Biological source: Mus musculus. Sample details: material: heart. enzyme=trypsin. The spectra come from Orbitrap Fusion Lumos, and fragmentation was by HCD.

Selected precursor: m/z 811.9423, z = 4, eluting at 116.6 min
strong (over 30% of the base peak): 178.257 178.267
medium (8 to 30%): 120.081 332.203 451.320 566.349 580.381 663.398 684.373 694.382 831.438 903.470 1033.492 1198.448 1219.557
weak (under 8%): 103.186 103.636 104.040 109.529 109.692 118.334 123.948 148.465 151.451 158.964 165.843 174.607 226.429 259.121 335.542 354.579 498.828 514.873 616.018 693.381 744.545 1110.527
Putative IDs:
#1 [TMTpro]-MTFFSDGELVFK[TMTpro]DIVEDPDK[TMTpro] - 0.90
Modified residues: a TMTpro tag on the N-terminus, a TMTpro tag on K12 and a TMTpro tag on K20
Chemical formula: C130[13C]21H233N25[15N]6O44S
Theoretical neutral mass: 3243.7195 Da
Protein: Sarcalumenin (Srl, Q7TQ48)
Protein positions: 357-376
Protein's organism: Mus musculus
Residues the ladder does not order: M1-T2, S5-D6, G7-E8, L9-D17
Interpreted peaks: 451.320: y1, 566.349: y2, 663.398: y3, 332.203: y3++, 903.470: y18+++, 684.373: b3, 831.438: b4, 1033.492: b6, 1219.557: b8, 120.081: F immonium